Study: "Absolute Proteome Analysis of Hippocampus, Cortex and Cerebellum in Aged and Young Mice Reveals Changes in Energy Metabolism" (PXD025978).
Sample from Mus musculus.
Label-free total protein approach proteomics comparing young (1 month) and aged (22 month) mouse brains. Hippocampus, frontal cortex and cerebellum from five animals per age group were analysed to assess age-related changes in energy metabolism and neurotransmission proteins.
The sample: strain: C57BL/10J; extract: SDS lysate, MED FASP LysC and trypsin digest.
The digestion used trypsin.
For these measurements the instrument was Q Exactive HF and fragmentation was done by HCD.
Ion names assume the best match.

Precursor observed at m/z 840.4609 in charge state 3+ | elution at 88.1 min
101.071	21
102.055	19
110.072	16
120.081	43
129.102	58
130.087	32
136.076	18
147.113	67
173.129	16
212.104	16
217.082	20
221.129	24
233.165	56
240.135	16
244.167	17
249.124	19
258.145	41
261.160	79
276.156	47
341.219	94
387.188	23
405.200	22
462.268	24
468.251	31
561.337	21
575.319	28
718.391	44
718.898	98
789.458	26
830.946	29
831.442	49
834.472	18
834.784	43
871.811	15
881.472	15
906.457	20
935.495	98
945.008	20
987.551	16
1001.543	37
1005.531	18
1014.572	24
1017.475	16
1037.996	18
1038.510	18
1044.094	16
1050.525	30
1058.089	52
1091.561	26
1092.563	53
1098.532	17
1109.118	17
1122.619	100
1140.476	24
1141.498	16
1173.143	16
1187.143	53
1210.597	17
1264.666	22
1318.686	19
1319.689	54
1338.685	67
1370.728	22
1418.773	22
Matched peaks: [(101.07, "Imm-Q"), (102.06, "Imm-E"), (120.08, "Imm-F"), (129.10, "y1-H2O"), (130.09, "y1-NH3"), (136.08, "Imm-Y"), (147.11, "y1"), (221.13, "int. FT-CO"), (233.17, "a2"), (249.12, "int. FT"), (258.15, "y2-H2O"), (261.16, "b2"), (276.16, "y2"), (387.19, "y3-H2O"), (405.20, "y3"), (575.32, "y9++"), (789.46, "b7"), (834.78, "precursor-NH3+++"), (945.01, "b16++"), (1001.54, "b17++"), (1014.57, "b9"), (1058.09, "b18++"), (1122.62, "b19++"), (1187.14, "b20++"), (1264.67, "y10"), (1370.73, "b12")]
Sequence: LFTIRGTPQQIDYARQLIEEK, 0.99
Modifications: none; Chemical formula: C113H183N31O34; Intensity explained: 47%; Backbone bonds with an ion: 10 of 20; Source protein: Far upstream element-binding protein 1 (Fubp1, Q91WJ8); Organism: Mus musculus; Residues the ladder does not order: L1-F2, T3-T7, P8-Q9, Q10-I11, Y13-Q16